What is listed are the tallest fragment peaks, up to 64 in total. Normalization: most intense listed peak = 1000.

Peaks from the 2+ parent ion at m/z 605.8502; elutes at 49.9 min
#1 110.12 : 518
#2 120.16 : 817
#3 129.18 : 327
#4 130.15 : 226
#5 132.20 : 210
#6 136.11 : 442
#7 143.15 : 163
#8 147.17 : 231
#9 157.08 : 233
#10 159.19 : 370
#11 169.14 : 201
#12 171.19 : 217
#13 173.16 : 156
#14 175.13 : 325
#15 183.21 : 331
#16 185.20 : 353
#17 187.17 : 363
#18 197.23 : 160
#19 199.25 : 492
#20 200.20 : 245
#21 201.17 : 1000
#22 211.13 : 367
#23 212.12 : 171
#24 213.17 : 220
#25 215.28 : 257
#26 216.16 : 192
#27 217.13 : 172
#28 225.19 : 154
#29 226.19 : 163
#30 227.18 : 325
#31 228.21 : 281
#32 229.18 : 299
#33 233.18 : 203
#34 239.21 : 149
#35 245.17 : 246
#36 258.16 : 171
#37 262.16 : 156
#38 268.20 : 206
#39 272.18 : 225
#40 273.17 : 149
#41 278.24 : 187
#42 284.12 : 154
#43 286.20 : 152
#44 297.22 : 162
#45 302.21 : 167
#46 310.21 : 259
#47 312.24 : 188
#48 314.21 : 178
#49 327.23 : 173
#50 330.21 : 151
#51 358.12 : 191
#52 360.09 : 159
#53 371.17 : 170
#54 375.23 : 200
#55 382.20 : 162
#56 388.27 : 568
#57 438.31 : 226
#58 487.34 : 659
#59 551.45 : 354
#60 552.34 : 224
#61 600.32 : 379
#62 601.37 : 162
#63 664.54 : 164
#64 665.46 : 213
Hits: {"DIEPLPSTLIL": 0.35}
Measured neutral mass: 1209.686 Da
Fragment ions: [(201.17, "a2"), (211.13, "b2-H2O"), (227.18, "y2-H2O"), (229.18, "b2"), (245.17, "y2"), (665.46, "b6"), (132.20, "y1"), (358.12, "b3 or y3"), (330.21, "a3")]

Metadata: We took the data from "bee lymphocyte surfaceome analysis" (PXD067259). Taxonomy: Apis mellifera. The study maps the cell surface proteome (surfaceome) of honey bee hemocytes to catalogue proteins that mediate immune cell interactions. Hemocytes were shaved with trypsin to release surface peptides, which were analysed by shotgun proteomics alongside transcriptomics. The sample: material: hemocytes; extract: cell-surface tryptic shaving peptides. enzyme=trypsin. The instrument was Orbitrap Exploris 240, and the fragmentation method was HCD. Fragment m/z values are accurate only to about 0.5.